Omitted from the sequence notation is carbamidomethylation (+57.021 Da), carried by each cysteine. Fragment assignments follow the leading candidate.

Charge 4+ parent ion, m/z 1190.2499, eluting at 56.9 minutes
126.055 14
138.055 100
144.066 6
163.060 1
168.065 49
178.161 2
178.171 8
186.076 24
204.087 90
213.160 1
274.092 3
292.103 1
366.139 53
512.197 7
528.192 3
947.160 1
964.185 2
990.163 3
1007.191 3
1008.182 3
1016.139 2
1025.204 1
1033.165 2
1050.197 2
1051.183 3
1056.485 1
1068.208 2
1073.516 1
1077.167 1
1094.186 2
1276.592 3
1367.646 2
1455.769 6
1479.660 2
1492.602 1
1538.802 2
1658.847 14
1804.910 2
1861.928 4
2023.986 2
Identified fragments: nothing assigned
Assignment: none found

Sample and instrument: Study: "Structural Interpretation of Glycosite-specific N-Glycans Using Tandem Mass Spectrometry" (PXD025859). The sample: organism: Mus musculus; material: brain; treatment: untreated; extract: C18 desalting, MAX then HILIC glycopeptide enrichment. Protein digestion was performed with trypsin. Run on Orbitrap Fusion Lumos, fragmented with HCD.